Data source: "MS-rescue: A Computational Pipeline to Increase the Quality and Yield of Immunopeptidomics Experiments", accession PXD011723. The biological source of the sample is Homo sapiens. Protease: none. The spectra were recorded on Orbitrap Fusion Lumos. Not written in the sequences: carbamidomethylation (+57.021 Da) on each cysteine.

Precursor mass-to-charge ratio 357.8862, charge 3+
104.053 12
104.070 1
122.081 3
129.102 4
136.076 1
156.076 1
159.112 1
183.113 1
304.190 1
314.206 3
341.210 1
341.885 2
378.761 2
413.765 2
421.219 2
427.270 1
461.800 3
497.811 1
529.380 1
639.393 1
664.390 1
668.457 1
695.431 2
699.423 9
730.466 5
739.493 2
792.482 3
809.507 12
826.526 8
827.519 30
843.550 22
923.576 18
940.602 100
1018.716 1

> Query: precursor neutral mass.
Applying (m/z − 1.00728) × 3 yields 1070.637 Da.

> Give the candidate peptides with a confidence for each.
MPSARLRKL
Estimated probability: 0.99
Other candidates: nothing close

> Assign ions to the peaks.
529.380 = y4; 378.761 = y6^2; 843.550 = y7; 940.602 = y8; 314.206 = y8^3; 668.457 = y5-NH3; 739.493 = y6-NH3; 826.526 = y7-NH3; 413.765 = y7-NH3^2; 923.576 = y8-NH3; 461.800 = y8-H2O^2; 104.053 = Imm-M